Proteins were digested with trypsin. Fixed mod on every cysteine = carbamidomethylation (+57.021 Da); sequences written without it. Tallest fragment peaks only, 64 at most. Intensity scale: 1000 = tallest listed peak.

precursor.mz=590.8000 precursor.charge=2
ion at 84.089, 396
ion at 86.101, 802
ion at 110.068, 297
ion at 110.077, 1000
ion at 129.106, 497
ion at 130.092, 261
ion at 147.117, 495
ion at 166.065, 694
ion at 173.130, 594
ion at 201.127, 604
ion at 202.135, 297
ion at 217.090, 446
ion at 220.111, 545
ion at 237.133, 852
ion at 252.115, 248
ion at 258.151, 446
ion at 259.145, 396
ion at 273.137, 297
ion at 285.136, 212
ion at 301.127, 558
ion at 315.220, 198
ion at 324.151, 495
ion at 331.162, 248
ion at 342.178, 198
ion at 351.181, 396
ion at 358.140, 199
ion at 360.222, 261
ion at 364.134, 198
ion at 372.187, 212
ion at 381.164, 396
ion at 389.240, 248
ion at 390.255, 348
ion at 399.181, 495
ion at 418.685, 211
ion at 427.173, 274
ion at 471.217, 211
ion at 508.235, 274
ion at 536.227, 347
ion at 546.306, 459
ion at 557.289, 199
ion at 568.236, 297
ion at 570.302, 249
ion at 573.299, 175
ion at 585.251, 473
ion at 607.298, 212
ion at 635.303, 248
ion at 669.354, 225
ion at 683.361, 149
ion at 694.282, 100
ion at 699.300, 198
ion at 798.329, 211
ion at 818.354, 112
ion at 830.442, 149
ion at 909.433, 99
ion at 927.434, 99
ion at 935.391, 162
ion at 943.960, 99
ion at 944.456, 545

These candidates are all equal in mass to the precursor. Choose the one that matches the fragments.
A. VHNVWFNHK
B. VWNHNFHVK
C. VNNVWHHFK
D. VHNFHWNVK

D: VHNFHWNVK.

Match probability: 99%
Fragment annotation: 237.133 is b2, 944.456 is y7, 546.306 is y4, 351.181 is b3, 360.222 is y3, 635.303 is b5, 683.361 is y5, 830.442 is y6, 927.434 is y7-NH3